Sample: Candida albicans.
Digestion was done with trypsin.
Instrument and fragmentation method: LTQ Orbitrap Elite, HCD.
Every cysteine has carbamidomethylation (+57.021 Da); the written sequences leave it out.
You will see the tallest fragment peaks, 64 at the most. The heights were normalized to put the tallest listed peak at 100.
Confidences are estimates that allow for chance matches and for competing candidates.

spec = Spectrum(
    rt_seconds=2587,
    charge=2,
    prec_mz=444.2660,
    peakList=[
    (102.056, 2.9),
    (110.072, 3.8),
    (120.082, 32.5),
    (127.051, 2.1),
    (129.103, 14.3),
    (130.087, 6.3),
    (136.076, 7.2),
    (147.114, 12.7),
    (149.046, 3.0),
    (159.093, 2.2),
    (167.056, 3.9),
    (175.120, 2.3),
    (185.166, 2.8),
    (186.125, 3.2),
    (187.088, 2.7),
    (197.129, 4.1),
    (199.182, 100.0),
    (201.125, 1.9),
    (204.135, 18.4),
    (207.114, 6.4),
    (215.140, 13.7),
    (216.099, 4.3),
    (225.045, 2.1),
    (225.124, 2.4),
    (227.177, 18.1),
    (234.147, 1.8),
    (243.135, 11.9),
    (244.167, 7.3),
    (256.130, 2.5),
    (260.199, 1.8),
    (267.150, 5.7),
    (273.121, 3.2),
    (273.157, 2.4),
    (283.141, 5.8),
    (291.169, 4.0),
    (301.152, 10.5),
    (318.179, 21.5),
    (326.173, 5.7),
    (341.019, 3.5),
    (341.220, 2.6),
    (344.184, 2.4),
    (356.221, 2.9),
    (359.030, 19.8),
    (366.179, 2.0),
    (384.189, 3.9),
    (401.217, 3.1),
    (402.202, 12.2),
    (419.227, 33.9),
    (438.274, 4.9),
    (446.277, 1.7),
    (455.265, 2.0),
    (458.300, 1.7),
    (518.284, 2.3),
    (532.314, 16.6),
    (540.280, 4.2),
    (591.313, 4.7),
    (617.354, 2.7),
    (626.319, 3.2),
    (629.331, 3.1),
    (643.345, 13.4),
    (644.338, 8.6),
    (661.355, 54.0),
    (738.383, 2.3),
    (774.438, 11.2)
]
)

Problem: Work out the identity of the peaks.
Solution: 147.114 (y(1) +K), 204.135 (y(2) +G), 318.179 (y(3) +N), 419.227 (y(4) +T), 532.314 (y(5) +I), 661.355 (y(6) +E), 774.438 (y(7) +I), 227.177 (b(2) +LI), 356.221 (b(3) +E), 129.103 (y(1)-H2O), 130.087 (y(1)-NH3), 186.125 (y(2)-H2O), 301.152 (y(3)-NH3), 401.217 (y(4)-H2O), 402.202 (y(4)-NH3), 643.345 (y(6)-H2O), 199.182 (a(2)), 197.129 (int(IT-H2O)), 215.140 (int(IT)), 216.099 (int(TN)), 225.124 (int(IE-H2O)), 243.135 (int(IE)), 273.121 (int(TNG)), 326.173 (int(EIT-H2O)), 344.184 (int(EIT)), 102.056 (imm(E))

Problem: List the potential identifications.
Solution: LIEITNGK
Match confidence: near certain

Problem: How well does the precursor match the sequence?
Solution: The theoretical value, m/z 444.2635, yields a relative error of +5.7 ppm.